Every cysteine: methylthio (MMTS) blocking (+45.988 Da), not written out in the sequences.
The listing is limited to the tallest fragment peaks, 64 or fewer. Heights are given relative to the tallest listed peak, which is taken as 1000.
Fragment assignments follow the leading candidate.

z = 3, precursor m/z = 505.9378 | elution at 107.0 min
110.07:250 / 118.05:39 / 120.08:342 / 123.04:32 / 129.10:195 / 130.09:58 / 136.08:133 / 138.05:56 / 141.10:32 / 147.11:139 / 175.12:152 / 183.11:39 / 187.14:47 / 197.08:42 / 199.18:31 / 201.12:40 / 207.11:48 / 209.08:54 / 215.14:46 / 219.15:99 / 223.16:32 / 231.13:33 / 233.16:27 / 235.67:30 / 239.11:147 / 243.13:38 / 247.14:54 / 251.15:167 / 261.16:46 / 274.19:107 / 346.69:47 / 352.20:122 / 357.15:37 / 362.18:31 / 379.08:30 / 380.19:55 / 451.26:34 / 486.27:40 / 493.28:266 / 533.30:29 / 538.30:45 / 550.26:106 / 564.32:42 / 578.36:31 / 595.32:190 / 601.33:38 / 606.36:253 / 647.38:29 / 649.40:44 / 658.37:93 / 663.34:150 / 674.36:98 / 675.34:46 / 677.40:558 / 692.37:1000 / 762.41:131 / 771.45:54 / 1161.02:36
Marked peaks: 110.07 [Imm-H], 136.08 [Imm-Y], 175.12 [y1], 183.11 [int. SL-H2O], 201.12 [int. SL], 215.14 [int. LE-CO], 223.16 [a2], 243.13 [int. LE], 247.14 [b4(2+)], 251.15 [b2], 346.69 [y6(2+)], 352.20 [a3], 362.18 [b3-H2O], 380.19 [b3], 451.26 [y3], 493.28 [b4], 538.30 [y4], 578.36 [a5], 595.32 [y5], 606.36 [b5], 674.36 [y6-H2O], 675.34 [y6-NH3], 677.40 [b6], 692.37 [y6]
Rank 1: HLELLAM[Oxidation]PGSLYR (99%)
Modifications: oxidation on M7 | Elemental formula: C68H110N18O19S | Calculated monoisotopic mass: 1514.7915 Da | Error: +0.0 ppm | Bonds covered: 10 of 12 | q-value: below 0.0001 | Protein match: Iron-sulfur clusters transporter ATM1, mitochondrial (ATM1, P40416) | Protein positions: 656-668

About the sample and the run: This one is from Saccharomyces cerevisiae. Sample details: material: whole cell lysate, affinity pulldown eluate; medium: YPD; time: mid-exponential phase. Digestion: trypsin. Note that the instrument was Q Exactive.